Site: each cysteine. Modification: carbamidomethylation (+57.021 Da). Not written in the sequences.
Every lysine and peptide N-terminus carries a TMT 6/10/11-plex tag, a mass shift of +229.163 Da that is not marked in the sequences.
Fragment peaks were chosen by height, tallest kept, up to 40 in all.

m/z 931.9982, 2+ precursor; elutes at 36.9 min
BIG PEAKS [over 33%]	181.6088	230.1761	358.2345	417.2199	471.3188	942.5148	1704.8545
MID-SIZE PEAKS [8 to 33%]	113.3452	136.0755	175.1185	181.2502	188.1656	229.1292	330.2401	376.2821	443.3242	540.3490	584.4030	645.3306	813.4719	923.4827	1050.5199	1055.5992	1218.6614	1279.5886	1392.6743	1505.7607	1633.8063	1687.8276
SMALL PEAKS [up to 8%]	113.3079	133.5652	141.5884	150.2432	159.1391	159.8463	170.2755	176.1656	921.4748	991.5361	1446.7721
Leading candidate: QIINDELYLDGNAR - 0.99
Molecular formula: C78[13C]4H132N21[15N]O27
Precursor mass error: +4.4 ppm
Matched intensity: 62%
Bonds covered: 9 of 13
Precursor neutral mass: 1861.982 Da
Specificity: one end was not made by the enzyme
Peak assignments:
| m/z | ion |
|---|---|
| 136.0755 | Imm-Y |
| 175.1185 | y1 |
| 229.1292 | y2-NH3 |
| 330.2401 | a1 |
| 358.2345 | b1 |
| 417.2199 | y4 |
| 443.3242 | a2 |
| 471.3188 | b2 |
| 584.4030 | b3 |
| 645.3306 | y6 |
| 813.4719 | b5 |
| 921.4748 | y8 |
| 923.4827 | prec-NH3++ |
| 942.5148 | b6 |
| 1050.5199 | y9 |
| 1055.5992 | b7 |
| 1218.6614 | b8 |
| 1279.5886 | y11 |
| 1392.6743 | y12 |
| 1446.7721 | b10 |
| 1505.7607 | y13 |

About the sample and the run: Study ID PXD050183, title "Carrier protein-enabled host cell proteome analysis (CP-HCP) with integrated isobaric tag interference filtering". In terms of species, the sample is from Escherichia coli. Experimental condition: strain: DH5-alpha; material: cell lysate digest; medium: LB broth. Digest: trypsin. Recorded with HCD fragmentation (instrument: Orbitrap Fusion).